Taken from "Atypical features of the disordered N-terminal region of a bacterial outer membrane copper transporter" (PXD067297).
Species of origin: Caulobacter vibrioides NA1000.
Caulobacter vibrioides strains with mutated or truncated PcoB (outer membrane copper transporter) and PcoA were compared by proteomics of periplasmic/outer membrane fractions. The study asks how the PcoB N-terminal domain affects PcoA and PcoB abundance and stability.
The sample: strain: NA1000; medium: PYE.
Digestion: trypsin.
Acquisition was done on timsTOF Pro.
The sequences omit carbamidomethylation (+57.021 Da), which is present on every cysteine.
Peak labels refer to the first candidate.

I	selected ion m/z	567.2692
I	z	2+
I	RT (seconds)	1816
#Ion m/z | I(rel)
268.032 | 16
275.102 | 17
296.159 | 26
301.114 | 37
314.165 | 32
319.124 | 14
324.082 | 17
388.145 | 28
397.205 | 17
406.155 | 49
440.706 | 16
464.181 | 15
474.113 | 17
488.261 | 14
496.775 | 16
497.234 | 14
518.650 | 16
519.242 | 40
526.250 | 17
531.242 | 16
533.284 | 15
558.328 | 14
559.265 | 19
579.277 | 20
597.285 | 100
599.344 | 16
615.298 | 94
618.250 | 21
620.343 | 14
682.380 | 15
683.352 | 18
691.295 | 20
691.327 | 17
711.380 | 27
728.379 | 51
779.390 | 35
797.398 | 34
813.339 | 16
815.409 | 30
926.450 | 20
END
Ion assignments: y3 = 319.124 | y4 = 406.155 | y5 = 519.242 | y7 = 691.327 | b3 = 314.165 | b6 = 615.298 | b7 = 728.379 | b8 = 815.409 | y3-H2O = 301.114 | y4-H2O = 388.145 | b3-H2O = 296.159 | b5-H2O = 526.250 | b6-H2O = 597.285 | b8-H2O = 797.398 | b9-H2O = 926.450
Shortlist:
  EALETALSEGN 99%
Molecular formula: C46H76N12O21
Error: -0.8 ppm
Intensity explained: 57%
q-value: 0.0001
Organism: Caulobacter vibrioides
Order taken from the database: E1-L3, T5-A6, E9-N11